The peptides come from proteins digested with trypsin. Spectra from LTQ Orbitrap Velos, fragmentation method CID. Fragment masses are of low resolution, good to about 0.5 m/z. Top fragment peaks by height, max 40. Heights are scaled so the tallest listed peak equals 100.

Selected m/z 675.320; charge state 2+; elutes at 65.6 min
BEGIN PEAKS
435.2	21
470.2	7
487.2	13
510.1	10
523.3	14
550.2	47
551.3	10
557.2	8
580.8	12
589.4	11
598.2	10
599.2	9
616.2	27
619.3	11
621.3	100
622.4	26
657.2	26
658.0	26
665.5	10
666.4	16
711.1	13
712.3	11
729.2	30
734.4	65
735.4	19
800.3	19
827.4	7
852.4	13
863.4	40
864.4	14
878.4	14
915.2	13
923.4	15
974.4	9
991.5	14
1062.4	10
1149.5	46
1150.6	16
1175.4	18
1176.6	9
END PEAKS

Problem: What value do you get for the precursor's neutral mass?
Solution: The calculation (m/z − 1.00728) × 2 returns 1348.625 Da.

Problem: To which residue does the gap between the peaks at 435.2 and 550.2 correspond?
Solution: Here the gap is 115.0, a match for aspartate (D) with its residue mass of 115.0.

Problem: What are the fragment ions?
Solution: 435.2 y3; 470.2 b5-17; 487.2 b5; 550.2 y4; 551.3 y4+i; 589.4 y10^2; 598.2 b6-18; 616.2 b6; 621.3 y5; 622.4 y5+i; 666.4 parent-18^2; 711.1 b7-18; 729.2 b7; 734.4 y6; 735.4 y6+i; 800.3 b8; 863.4 y7; 864.4 y7+i; 915.2 b9; 974.4 y8-17; 991.5 y8; 1062.4 b10; 1175.4 b11; 1176.6 b11+i

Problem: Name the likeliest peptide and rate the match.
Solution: GDADQEIADFIR
Confidence in the match: 0.99

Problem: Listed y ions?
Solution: y3, y4, y5, y6, y7, y8 and y10.

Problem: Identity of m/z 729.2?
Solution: m/z 729.2 is due to b7, that is, the first 7 residues (GDADQEI), charge 1+.